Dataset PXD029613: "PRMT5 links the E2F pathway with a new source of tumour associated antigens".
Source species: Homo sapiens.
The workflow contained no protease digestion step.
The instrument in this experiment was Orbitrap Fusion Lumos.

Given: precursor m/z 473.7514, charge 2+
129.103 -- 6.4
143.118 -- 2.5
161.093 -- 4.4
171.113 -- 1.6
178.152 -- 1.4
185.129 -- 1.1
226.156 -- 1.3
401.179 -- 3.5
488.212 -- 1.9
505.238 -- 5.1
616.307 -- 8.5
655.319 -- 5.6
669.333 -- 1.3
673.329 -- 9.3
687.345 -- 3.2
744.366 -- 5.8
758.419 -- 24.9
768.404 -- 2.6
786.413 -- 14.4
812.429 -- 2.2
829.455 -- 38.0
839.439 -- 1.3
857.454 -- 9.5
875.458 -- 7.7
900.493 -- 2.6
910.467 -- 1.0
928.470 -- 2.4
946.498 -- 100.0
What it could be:
  REDSKGLAA, 99%
Mods: none
Calculated monoisotopic mass: 945.4880 Da
Mass error: +0.3 ppm
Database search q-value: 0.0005
Source protein: Smoothelin (SMTN, P53814)
Residues: 142-150
Protein's organism: Homo sapiens
Marked peaks: 946.498 [precursor], 829.455 [a8], 758.419 [a7], 786.413 [b7], 857.454 [b8], 673.329 [b6], 616.307 [b5], 655.319 [b6-H2O], 161.093 [y2], 401.179 [b3], 768.404 [b7-H2O], 488.212 [b4], 839.439 [b8-H2O]